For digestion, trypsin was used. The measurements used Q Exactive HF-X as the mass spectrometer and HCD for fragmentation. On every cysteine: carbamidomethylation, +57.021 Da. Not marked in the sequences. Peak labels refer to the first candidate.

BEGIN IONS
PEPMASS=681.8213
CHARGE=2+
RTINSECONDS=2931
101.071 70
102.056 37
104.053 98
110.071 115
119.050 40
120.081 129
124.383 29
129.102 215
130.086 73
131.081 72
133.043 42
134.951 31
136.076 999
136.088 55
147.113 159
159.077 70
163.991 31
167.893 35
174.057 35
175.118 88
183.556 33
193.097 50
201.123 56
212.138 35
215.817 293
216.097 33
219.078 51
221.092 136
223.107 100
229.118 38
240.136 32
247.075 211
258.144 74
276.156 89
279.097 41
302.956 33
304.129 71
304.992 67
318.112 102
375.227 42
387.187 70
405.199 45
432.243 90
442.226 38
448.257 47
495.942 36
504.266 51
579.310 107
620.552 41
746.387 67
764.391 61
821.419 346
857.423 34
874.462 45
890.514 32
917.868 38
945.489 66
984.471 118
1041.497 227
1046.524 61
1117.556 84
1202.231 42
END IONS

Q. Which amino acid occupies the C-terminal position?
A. Lysine, written K.

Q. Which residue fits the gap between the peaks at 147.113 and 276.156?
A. The gap equals 129.043 and corresponds to glutamate (E), which has a residue mass of 129.043.

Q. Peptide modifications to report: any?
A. No, none to report.

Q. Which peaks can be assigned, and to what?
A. {"147.11": "y1", "276.16": "y2", "375.23": "y3", "432.24": "y4", "579.31": "y5", "764.39": "y7", "821.42": "y8", "984.47": "y9", "1041.50": "y10", "159.08": "b2", "129.10": "y1-H2O", "130.09": "y1-NH3", "258.14": "y2-H2O", "746.39": "y7-H2O", "304.13": "b3-H2O", "131.08": "a2", "193.10": "internal YG-CO", "201.12": "internal VE-CO", "221.09": "internal YG", "229.12": "internal VE", "101.07": "immonium Q", "102.06": "immonium E", "120.08": "immonium F", "136.08": "immonium Y"}

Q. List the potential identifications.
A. ASYGYGGQFGVEK 0.99

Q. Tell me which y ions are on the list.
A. y1, y2, y3, y4, y5, y7, y8, y9 and y10.

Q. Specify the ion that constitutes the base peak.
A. m/z 136.076, ion immonium Y, the immonium ion of tyrosine.

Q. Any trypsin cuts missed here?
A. None.